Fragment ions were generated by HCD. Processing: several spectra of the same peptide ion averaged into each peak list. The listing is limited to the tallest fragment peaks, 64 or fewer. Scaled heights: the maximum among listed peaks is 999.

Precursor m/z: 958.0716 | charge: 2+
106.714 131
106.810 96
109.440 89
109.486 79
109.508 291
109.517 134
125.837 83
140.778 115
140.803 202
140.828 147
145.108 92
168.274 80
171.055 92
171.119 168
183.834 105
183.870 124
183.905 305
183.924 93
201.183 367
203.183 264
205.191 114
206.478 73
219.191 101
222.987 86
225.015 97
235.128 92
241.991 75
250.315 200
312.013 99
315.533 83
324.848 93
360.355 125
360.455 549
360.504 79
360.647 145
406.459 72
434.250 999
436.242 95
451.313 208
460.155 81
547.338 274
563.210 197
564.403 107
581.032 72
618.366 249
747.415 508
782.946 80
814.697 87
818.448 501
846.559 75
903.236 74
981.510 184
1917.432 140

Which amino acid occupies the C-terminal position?
It is lysine (K).

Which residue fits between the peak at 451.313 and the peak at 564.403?
Difference 113.090, in line with leucine or isoleucine (L/I) (residue mass 113.084).

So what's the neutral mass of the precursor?
M = (m/z − 1.00728) × 2 = 1914.129 Da.

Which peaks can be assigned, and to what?
451.313 = y1+ +K[+304.2054] | 564.403 = y2+ +I | 434.250 = b1+ +[+304.2054]-E | 547.338 = b2+ +I | 618.366 = b3+ +A | 747.415 = b4+ +E | 818.448 = b5+ +A | 981.510 = b6+ +Y

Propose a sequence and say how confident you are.
[+304.2054]-EIAEAYLGVTIK[+304.2054]
Reliability: 0.99